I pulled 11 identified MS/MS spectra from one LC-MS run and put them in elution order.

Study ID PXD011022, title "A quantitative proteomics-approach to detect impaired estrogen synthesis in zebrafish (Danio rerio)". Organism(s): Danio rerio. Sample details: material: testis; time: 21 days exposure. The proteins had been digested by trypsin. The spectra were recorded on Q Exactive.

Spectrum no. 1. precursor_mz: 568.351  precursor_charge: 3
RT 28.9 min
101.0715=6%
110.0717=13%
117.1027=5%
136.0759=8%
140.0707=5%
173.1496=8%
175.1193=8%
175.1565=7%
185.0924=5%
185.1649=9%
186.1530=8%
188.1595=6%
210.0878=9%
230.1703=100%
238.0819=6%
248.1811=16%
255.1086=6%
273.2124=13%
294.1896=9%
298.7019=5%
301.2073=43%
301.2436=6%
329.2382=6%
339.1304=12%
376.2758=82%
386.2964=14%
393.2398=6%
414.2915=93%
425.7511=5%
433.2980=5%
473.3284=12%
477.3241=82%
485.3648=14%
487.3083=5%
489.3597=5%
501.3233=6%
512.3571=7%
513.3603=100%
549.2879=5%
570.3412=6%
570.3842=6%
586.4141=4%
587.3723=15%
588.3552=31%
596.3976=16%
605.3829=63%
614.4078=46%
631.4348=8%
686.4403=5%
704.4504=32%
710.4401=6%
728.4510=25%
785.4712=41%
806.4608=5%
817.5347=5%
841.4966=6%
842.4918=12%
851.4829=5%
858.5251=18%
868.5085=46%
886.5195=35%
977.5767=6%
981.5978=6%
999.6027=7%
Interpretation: (tmt)-ALVTNGTLVQTK(tmt)
Certainty: firm
Bond coverage: 11 of 11
Observed mass: 1702.031 Da
Ions assigned:
376.2758 → y1
477.3241 → y2
605.3829 → y3
704.4504 → y4
817.5347 → y5
301.2073 → b1
414.2915 → b2
513.3603 → b3
614.4078 → b4
728.4510 → b5
785.4712 → b6
886.5195 → b7
999.6027 → b8
587.3723 → y3-H2O
588.3552 → y3-NH3
294.1896 → y3-H2O^2
686.4403 → y4-H2O
596.3976 → b4-H2O
710.4401 → b5-H2O
868.5085 → b7-H2O
981.5978 → b8-H2O
273.2124 → a1
386.2964 → a2
485.3648 → a3
586.4141 → a4
858.5251 → a7
101.0715 → imm Q
230.1703 → whole tag

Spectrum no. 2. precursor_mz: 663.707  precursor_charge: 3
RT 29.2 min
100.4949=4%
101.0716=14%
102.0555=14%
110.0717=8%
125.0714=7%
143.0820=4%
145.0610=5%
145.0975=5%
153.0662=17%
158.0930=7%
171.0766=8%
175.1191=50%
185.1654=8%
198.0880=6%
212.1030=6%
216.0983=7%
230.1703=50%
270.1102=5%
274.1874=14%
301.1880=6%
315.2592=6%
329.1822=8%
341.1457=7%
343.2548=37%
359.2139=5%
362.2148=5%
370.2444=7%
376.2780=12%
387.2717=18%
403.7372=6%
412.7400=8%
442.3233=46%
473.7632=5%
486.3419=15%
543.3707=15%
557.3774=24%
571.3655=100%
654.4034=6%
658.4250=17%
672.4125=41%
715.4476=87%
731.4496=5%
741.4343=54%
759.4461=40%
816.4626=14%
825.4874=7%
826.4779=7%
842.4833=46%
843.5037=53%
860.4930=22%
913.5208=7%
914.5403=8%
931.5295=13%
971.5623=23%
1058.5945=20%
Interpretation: (tmt)-LVETSTASGAQGTAVLVR
Certainty: firm
Bond coverage: 17 of 17
Observed mass: 1988.099 Da
Ions assigned:
175.1191 → y1
274.1874 → y2
387.2717 → y3
486.3419 → y4
557.3774 → y5
658.4250 → y6
715.4476 → y7
843.5037 → y8
914.5403 → y9
971.5623 → y10
1058.5945 → y11
343.2548 → b1
442.3233 → b2
571.3655 → b3
672.4125 → b4
759.4461 → b5
860.4930 → b6
931.5295 → b7
158.0930 → y1-NH3
370.2444 → y3-NH3
825.4874 → y8-H2O
826.4779 → y8-NH3
654.4034 → b4-H2O
741.4343 → b5-H2O
842.4833 → b6-H2O
913.5208 → b7-H2O
315.2592 → a1
543.3707 → a3
731.4496 → a5
145.0610 → internal SG
198.0880 → internal ASG-H2O
216.0983 → internal ASG
329.1822 → internal GTAV
101.0716 → imm Q
102.0555 → imm E
230.1703 → whole tag

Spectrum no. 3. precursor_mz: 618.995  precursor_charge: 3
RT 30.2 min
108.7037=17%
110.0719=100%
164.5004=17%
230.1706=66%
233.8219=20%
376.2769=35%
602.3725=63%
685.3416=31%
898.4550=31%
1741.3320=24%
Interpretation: (tmt)-YYEVNHAFPEK(tmt)
Certainty: good
Bond coverage: 4 of 10
Observed mass: 1853.963 Da
Ions assigned:
376.2769 → y1
602.3725 → y3
685.3416 → b3
898.4550 → b5
110.0719 → imm H
230.1706 → whole tag

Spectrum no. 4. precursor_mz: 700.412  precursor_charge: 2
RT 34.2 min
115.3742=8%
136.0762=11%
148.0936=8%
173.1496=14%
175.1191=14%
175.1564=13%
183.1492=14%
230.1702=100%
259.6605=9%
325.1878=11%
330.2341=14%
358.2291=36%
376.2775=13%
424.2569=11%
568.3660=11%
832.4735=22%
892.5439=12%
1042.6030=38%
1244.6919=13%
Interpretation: (tmt)-QPLPLNVAYR
Certainty: good
Bond coverage: 4 of 9
Observed mass: 1398.809 Da
Ions assigned:
175.1191 → y1
832.4735 → y7
1042.6030 → y9
358.2291 → b1
568.3660 → b3
892.5439 → b6
330.2341 → a1
325.1878 → internal PLN
424.2569 → internal PLNV
136.0762 → imm Y
230.1702 → whole tag

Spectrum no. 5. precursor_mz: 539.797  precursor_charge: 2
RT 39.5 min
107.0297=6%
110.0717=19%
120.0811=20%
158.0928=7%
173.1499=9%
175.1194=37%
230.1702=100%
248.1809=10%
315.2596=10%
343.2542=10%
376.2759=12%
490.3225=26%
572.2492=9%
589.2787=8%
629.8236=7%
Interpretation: (tmt)-IFPMGER
Certainty: good
Bond coverage: 3 of 6
Observed mass: 1077.579 Da
Ions assigned:
175.1194 → y1
589.2787 → y5
343.2542 → b1
490.3225 → b2
158.0928 → y1-NH3
572.2492 → y5-NH3
315.2596 → a1
120.0811 → imm F
230.1702 → whole tag

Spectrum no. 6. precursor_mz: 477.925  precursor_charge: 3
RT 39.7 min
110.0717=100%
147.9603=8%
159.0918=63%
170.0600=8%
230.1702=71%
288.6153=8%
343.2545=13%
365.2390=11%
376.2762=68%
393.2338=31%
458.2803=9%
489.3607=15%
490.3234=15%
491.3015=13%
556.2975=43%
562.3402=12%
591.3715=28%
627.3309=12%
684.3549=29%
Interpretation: (tmt)-YYAGWADK(tmt)
Certainty: firm
Bond coverage: 7 of 7
Observed mass: 1430.753 Da
Ions assigned:
376.2762 → y1
491.3015 → y2
562.3402 → y3
393.2338 → b1
556.2975 → b2
627.3309 → b3
684.3549 → b4
365.2390 → a1
159.0918 → imm W
230.1702 → whole tag

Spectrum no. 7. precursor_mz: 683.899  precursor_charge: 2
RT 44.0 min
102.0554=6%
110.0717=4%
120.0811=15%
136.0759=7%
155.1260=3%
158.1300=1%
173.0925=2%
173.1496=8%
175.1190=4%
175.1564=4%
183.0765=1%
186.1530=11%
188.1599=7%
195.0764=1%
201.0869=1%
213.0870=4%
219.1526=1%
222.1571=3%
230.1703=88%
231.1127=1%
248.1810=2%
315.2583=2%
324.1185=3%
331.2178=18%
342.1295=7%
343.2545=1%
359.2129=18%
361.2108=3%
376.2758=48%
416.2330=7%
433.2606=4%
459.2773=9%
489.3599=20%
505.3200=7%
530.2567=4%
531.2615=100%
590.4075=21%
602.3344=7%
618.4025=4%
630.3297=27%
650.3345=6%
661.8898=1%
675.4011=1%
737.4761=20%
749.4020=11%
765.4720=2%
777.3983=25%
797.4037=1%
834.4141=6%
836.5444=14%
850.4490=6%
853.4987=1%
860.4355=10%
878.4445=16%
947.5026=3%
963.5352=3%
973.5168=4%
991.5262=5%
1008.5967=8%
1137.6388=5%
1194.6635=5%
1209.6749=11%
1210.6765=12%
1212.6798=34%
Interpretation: (tmt)-EGDVFTLK(tmt)
Certainty: good
Bond coverage: 7 of 7
Observed mass: 1365.783 Da
Ions assigned:
376.2758 → y1
489.3599 → y2
590.4075 → y3
737.4761 → y4
836.5444 → y5
1008.5967 → y7
359.2129 → b1
416.2330 → b2
531.2615 → b3
630.3297 → b4
777.3983 → b5
878.4445 → b6
991.5262 → b7
860.4355 → b6-H2O
973.5168 → b7-H2O
331.2178 → a1
602.3344 → a4
749.4020 → a5
850.4490 → a6
963.5352 → a7
102.0554 → imm E
120.0811 → imm F
230.1703 → whole tag

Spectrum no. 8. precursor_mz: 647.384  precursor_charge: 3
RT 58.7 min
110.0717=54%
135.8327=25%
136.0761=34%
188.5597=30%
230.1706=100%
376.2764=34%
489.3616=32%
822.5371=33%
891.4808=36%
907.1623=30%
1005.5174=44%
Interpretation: (tmt)-IFQASDNIPVHLK(tmt)
Certainty: good
Bond coverage: 5 of 12
Observed mass: 1939.130 Da
Ions assigned:
376.2764 → y1
489.3616 → y2
822.5371 → y5
891.4808 → b6
1005.5174 → b7
110.0717 → imm H
230.1706 → whole tag

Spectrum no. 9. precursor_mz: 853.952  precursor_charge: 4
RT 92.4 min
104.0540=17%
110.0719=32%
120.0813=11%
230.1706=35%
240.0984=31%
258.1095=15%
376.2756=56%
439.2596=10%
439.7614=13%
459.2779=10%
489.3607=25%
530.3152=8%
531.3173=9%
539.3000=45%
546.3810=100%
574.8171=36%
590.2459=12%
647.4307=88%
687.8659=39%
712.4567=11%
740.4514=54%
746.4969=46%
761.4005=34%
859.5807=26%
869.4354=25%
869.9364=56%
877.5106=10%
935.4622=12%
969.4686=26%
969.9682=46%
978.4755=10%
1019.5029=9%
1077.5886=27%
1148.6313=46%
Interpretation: (tmt)-QTAPIHAEAPEFTDMSVEQEILVTGIK(tmt)
Certainty: firm
Bond coverage: 16 of 26
Observed mass: 3411.779 Da
Ions assigned:
376.2756 → y1
489.3607 → y2
546.3810 → y3
647.4307 → y4
746.4969 → y5
859.5807 → y6
459.2779 → b2
530.3152 → b3
740.4514 → b5
877.5106 → b6
439.2596 → b6^2
1077.5886 → b8
539.3000 → b8^2
1148.6313 → b9
574.8171 → b9^2
687.8659 → b11^2
761.4005 → b12^2
869.4354 → b14^2
978.4755 → b16^2
969.4686 → b16-H2O^2
969.9682 → b16-NH3^2
1019.5029 → b17-NH3^2
712.4567 → a5
240.0984 → internal EQ-H2O
258.1095 → internal EQ
590.2459 → internal PEFTD
104.0540 → imm M
110.0719 → imm H
120.0813 → imm F
230.1706 → whole tag

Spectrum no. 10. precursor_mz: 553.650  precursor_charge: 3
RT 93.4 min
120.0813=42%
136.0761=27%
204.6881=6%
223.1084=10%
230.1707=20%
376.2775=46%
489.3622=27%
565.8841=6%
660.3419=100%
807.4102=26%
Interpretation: (tmt)-EVSDFISYLK(tmt)
Certainty: good
Bond coverage: 4 of 9
Observed mass: 1657.928 Da
Ions assigned:
376.2775 → y1
489.3622 → y2
660.3419 → b4
807.4102 → b5
120.0813 → imm F
136.0761 → imm Y
230.1707 → whole tag

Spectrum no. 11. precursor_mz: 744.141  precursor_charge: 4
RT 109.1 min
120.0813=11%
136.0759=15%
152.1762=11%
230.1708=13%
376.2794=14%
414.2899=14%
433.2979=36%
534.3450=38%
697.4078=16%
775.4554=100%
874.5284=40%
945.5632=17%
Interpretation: (tmt)-LAFVDVATGSLGQGLGAAC(cam)GMAYTGK(tmt)
Certainty: good
Bond coverage: 8 of 25
Observed mass: 2972.535 Da
Ions assigned:
376.2794 → y1
433.2979 → y2
534.3450 → y3
697.4078 → y4
414.2899 → b2
775.4554 → b5
874.5284 → b6
945.5632 → b7
120.0813 → imm F
136.0759 → imm Y
230.1708 → whole tag